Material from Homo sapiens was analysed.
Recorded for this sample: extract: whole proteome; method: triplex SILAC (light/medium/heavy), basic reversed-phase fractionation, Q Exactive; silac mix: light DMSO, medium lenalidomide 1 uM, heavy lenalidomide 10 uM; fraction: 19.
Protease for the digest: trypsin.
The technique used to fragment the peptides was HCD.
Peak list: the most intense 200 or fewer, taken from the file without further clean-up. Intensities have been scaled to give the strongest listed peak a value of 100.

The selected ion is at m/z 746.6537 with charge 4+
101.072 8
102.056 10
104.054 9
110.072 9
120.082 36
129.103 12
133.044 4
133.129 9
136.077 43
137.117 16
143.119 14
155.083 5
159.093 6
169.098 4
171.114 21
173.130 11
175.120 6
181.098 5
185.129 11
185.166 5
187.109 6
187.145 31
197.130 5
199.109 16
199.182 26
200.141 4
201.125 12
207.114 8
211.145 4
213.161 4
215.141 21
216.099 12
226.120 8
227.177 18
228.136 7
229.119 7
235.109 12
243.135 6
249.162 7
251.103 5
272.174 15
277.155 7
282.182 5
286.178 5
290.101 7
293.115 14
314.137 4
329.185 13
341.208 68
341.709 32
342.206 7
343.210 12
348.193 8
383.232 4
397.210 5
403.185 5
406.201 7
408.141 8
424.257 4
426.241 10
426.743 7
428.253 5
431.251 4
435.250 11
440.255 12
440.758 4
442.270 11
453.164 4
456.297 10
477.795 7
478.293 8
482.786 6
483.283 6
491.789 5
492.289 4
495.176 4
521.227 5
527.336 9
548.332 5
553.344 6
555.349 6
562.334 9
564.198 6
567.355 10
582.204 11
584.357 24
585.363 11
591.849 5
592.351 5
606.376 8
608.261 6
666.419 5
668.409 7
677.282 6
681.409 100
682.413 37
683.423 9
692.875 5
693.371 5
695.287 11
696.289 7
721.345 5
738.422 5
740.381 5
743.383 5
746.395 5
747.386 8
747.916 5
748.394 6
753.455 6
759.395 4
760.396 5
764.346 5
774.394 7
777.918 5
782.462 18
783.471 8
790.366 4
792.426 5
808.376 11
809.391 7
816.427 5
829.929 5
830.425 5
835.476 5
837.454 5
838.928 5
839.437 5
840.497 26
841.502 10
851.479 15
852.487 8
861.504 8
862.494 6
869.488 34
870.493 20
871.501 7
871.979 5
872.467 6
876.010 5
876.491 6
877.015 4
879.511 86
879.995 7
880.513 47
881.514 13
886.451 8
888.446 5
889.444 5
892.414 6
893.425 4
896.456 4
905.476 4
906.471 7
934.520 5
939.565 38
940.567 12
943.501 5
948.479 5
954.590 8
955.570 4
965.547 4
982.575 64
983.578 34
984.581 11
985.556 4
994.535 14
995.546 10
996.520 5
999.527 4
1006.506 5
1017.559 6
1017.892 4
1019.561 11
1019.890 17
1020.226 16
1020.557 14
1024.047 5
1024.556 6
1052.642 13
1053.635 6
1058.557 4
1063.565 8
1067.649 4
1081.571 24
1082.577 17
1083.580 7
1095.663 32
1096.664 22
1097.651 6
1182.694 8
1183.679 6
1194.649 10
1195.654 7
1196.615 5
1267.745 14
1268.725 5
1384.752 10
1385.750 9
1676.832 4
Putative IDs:
1. AVIRDLNSLISSDYELLSDPTPGALAPR: 99%
Modified residues: none
Monoisotopic mass: 2982.5662 Da
Intensity explained: 61%
From protein: Tyrosine-protein kinase JAK3 (JAK3, P52333)
Location: 772-799
Precursor neutral mass: 2982.586 Da
Peak assignments: 102.056 is imm E, 136.077 is imm Y, 143.119 is a(2), 155.083 is internal PG, 169.098 is internal AP, 171.114 is b(2), 173.130 is internal SL-CO, 175.120 is y(1), 181.098 is internal PT-H2O, 185.129 is internal AL, 185.166 is internal VI-CO, 199.109 is internal PT, 199.182 is internal LI-CO, 200.141 is internal LN-CO, 201.125 is internal SL, 213.161 is internal VI, 215.141 is internal EL-CO, 226.120 is internal PGA, 227.177 is internal LI, 228.136 is internal LN, 229.119 is internal DL, 243.135 is internal EL, 272.174 is y(2), 282.182 is internal LAP, 290.101 is internal SSD, 293.115 is internal YE, 314.137 is internal DPT, 341.208 is y(7)(2+), 341.709 is y(7)(2+)+i, 343.210 is y(3), 403.185 is internal ISSD, 406.201 is internal YEL, 408.141 is internal DYE, 426.241 is b(8)-H2O(2+), 426.743 is b(8)-H2O(2+)+i, 428.253 is internal LNSL, 431.251 is y(9)-H2O(2+), 435.250 is b(8)(2+), 440.255 is y(9)(2+), 440.758 is y(9)(2+)+i, 453.164 is internal SSDY, 456.297 is y(4), 482.786 is b(9)-H2O(2+), 483.283 is b(9)-H2O(2+)+i, 491.789 is b(9)(2+), 492.289 is b(9)(2+)+i, 495.176 is internal SDYE, 521.227 is internal DYEL, 527.336 is y(5), 548.332 is b(10)(2+), 584.357 is y(6), 585.363 is y(6)+i, 591.849 is b(11)(2+), 592.351 is b(11)(2+)+i, 668.409 is b(6), 681.409 is y(7), 682.413 is y(7)+i, 692.875 is b(13)(2+), 693.371 is b(13)(2+)+i, 782.462 is b(7), 783.471 is b(7)+i, 829.929 is b(15)-H2O(2+), 830.425 is b(15)-H2O(2+)+i, 838.928 is b(15)(2+), 839.437 is b(15)(2+)+i, 851.479 is b(8)-H2O, 852.487 is b(8)-H2O+i, 861.504 is y(9)-H2O, 869.488 is b(8), 870.493 is b(8)+i, 871.501 is b(8)+2i, 879.511 is y(9), 880.513 is y(9)+i, 881.514 is y(9)+2i, 943.501 is b(17)-NH3(2+), 965.547 is b(9)-NH3, 982.575 is b(9), 983.578 is b(9)+i, 984.581 is b(9)+2i, 994.535 is y(10), 995.546 is y(10)+i, 1063.565 is y(11)-H2O, 1081.571 is y(11), 1082.577 is y(11)+i, 1083.580 is y(11)+2i, 1095.663 is b(10), 1096.664 is b(10)+i, 1182.694 is b(11), 1194.649 is y(12), 1195.654 is y(12)+i, 1384.752 is b(13), 1385.750 is b(13)+i